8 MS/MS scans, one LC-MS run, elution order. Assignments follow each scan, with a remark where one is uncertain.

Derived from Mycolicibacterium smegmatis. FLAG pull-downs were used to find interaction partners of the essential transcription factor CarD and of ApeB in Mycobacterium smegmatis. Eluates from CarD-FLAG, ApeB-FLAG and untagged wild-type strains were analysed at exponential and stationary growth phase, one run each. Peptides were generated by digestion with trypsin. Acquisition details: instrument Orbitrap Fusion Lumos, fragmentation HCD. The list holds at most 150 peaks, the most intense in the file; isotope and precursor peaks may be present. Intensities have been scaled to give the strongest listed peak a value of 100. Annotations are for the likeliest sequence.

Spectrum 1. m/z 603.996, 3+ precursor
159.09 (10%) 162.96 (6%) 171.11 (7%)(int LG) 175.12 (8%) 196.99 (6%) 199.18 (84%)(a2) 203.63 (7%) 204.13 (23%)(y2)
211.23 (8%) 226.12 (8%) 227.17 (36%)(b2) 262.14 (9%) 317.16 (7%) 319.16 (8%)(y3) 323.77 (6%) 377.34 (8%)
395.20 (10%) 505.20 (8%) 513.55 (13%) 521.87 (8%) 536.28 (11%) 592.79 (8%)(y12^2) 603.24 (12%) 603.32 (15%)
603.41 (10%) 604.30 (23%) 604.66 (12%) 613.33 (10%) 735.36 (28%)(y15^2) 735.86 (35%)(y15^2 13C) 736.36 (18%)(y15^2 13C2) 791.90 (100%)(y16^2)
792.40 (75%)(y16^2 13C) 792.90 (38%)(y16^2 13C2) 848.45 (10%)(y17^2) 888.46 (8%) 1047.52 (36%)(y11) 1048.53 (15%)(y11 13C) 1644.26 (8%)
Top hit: LILGLDHPTSGTATIDGK with an M+1 precursor [90%]

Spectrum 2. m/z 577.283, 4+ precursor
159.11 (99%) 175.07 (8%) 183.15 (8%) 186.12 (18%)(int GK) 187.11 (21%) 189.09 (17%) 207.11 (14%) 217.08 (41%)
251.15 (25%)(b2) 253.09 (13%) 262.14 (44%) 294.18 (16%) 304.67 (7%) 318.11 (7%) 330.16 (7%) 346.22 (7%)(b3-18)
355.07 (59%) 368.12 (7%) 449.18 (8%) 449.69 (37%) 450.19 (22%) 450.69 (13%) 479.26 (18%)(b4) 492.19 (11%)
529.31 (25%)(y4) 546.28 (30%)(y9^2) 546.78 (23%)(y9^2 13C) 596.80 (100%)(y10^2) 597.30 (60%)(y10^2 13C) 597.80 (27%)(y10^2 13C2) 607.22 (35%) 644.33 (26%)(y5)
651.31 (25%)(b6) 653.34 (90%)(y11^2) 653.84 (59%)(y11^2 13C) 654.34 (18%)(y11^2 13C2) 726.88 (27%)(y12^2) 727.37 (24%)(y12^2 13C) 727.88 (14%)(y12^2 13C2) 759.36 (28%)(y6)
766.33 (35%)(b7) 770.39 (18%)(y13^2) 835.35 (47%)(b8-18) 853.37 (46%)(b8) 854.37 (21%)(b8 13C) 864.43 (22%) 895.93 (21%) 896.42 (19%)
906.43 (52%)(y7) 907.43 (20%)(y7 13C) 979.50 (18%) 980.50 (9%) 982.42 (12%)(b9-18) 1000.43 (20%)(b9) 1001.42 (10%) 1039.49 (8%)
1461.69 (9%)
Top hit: HLLDGDDSFLTGKFDDERPK with an M+1 precursor [99%]

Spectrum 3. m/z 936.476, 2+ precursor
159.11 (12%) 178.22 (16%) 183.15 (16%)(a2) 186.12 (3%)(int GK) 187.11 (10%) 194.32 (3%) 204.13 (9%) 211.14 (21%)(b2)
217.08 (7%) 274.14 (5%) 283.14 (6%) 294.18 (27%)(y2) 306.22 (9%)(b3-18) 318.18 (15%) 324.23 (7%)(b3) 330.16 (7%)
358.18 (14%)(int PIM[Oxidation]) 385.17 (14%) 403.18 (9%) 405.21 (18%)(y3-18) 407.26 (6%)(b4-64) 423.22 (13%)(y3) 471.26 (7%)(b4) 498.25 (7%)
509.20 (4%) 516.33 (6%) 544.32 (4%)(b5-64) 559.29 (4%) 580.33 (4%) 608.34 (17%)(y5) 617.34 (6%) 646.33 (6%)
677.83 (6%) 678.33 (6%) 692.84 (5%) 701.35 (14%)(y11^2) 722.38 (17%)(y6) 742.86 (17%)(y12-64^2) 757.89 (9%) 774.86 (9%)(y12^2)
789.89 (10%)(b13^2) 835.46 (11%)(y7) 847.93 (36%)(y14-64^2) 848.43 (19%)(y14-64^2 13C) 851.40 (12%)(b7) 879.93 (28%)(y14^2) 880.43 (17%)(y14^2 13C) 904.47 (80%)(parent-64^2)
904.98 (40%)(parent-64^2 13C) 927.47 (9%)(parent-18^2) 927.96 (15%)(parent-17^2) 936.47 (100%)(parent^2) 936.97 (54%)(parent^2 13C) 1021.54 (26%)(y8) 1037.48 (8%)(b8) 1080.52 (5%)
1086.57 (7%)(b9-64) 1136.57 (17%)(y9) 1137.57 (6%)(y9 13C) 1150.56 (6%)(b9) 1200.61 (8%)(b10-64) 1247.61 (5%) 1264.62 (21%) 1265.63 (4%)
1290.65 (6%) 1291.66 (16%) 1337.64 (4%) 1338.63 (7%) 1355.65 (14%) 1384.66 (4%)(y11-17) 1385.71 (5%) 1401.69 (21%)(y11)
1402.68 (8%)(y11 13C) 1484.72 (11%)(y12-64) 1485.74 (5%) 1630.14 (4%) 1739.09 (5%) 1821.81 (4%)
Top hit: LPIM[Oxidation]HQDWLNGKEFK [99%]

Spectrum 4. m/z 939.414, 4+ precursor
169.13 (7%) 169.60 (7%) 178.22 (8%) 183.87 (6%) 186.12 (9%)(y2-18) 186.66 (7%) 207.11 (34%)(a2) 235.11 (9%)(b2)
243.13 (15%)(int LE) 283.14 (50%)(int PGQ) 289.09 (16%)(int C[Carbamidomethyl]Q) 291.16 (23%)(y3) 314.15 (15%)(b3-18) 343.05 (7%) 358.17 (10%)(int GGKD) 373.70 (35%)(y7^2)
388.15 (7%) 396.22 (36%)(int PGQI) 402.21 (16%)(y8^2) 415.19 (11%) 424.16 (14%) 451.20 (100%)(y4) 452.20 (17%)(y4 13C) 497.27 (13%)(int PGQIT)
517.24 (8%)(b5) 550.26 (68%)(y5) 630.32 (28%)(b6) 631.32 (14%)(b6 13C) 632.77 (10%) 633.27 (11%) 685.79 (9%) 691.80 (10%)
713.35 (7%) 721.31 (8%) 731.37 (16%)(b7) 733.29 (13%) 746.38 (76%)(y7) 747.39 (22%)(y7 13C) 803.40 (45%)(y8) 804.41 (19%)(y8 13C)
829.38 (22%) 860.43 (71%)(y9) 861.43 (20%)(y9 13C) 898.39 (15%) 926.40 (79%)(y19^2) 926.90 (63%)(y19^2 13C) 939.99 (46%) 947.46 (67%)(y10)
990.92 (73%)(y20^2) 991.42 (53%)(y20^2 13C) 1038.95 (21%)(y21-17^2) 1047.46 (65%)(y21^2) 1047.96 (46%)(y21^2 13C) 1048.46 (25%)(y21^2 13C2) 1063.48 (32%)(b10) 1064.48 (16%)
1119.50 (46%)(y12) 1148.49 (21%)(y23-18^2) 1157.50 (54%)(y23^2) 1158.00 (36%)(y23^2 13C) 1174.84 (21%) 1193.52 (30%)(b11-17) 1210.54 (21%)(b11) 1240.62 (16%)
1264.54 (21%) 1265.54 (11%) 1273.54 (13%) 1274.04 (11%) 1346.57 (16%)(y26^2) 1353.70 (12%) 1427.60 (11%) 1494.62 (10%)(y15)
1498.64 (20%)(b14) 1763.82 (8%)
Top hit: AYPGQITSNMFC[Carbamidomethyl]AGYLEGGKDSC[Carbamidomethyl]QGDSGGPVVC[Carbamidomethyl]SGK [99%]

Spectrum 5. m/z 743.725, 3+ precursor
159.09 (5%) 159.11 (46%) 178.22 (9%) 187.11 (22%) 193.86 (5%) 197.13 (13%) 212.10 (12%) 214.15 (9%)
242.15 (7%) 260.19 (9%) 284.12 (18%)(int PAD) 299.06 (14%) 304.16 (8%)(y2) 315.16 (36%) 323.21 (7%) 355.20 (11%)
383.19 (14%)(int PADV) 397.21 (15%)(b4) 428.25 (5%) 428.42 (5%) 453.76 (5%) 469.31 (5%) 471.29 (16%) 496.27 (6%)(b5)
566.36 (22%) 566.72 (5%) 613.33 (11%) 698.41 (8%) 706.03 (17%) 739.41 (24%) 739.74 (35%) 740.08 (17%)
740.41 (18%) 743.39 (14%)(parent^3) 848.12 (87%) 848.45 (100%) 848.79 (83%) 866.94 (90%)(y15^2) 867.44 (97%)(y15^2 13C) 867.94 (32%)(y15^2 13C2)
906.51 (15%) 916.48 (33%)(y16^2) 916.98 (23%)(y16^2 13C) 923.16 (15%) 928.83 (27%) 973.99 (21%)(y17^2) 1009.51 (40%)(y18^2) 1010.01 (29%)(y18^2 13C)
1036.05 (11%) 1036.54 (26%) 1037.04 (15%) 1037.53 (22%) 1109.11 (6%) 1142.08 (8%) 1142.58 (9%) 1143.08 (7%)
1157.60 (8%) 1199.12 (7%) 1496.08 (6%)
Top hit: LPADVPVYGLERVEGSIEER with an M+1 precursor [90%]

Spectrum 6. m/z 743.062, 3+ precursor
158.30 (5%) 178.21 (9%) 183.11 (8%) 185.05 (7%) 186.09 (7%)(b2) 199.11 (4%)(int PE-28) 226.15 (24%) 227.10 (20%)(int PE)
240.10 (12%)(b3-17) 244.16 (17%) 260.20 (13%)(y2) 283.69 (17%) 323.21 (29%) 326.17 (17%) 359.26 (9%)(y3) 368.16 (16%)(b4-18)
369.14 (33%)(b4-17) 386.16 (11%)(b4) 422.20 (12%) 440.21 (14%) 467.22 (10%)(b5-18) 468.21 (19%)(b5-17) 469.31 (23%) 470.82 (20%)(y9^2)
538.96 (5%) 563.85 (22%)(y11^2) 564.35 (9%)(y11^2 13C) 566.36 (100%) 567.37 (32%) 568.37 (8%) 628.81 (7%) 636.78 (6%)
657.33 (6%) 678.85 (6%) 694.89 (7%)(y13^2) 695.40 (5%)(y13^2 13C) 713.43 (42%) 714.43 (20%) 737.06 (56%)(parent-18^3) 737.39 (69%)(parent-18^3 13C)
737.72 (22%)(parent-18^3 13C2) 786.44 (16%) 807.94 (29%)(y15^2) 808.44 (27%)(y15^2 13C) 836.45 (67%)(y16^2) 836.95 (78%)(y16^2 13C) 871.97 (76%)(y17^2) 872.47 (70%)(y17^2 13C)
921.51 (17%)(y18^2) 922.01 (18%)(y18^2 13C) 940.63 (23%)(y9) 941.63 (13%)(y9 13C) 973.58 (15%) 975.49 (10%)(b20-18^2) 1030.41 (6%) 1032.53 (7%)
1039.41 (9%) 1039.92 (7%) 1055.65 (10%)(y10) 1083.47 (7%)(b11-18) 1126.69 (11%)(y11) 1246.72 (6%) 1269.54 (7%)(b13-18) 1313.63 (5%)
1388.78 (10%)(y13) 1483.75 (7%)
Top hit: QGAEVAGPEFDAN[Deamidated]GRVIGVVLK [99%]

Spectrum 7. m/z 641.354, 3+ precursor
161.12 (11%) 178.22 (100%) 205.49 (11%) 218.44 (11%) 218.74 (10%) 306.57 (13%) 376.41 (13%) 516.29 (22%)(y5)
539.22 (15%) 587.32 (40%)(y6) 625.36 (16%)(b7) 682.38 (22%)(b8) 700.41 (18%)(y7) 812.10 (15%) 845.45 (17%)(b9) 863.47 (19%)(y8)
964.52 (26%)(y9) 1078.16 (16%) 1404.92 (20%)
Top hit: [Carbamidomethyl]-IGAVGAVGYLTYLAGNAVR [35%]

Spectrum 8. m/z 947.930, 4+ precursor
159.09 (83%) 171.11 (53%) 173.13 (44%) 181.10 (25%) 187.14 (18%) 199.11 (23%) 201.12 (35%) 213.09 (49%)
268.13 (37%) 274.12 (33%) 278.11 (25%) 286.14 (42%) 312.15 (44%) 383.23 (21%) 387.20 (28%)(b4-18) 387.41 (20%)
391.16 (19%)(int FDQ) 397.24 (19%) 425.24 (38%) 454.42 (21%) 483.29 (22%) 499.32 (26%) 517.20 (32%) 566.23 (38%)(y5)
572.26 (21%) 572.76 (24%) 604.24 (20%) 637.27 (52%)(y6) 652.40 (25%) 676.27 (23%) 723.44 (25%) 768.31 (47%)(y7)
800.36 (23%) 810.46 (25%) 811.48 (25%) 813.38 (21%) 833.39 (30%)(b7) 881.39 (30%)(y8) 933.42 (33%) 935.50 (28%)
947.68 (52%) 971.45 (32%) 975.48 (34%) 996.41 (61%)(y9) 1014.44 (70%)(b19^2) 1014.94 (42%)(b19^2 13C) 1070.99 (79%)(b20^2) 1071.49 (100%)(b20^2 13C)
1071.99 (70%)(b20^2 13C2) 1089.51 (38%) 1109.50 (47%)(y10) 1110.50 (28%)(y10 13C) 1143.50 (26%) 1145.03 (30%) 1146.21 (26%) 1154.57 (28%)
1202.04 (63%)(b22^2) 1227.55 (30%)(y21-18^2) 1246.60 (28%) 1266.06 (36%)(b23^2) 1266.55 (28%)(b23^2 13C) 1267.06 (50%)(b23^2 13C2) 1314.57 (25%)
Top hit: AFSVQYHPEAAGGPHDAEYLFDQFIDLMAGEHHS with an M+2 precursor [90%]